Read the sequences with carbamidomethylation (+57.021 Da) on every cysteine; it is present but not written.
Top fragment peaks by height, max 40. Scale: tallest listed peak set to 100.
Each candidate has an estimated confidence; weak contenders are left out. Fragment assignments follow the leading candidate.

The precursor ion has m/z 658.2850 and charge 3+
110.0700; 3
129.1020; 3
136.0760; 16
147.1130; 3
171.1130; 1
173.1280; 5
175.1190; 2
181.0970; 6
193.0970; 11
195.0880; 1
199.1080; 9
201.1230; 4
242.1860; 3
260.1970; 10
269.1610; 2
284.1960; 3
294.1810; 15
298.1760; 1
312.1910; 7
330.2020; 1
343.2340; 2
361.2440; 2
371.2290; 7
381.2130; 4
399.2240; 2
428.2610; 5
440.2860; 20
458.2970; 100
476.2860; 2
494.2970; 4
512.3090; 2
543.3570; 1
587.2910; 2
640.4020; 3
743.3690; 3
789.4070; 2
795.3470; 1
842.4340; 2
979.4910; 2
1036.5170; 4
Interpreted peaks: 428.2610 (y4); 743.3690 (y7 +EAD); 842.4340 (y8 +V); 979.4910 (y9 +H); 1036.5170 (y10 +G); 587.2910 (y11^2+ +H); 795.3470 (y15^2+); 269.1610 (y2-17); 193.0970 (a2); 110.0700 (imm H); 136.0760 (imm Y)
Suggested sequence: GYYDDDAHGHVEADAAPR[Methyl] (0.20); or GYYDDDAHGHVE[Methyl]ADAAPR (0.05)

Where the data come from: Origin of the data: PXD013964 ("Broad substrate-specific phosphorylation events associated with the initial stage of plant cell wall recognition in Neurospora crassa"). The sample is from Neurospora crassa. Sample conditions: strain: FGSC 2489; genotype: wild type; medium: Vogel's salts, pre-grown on 2% sucrose; treatment: glucomannodextrins; dose: 2 mM; time: 2 minute. The peptides result from digestion with trypsin. The spectra were recorded on Q Exactive.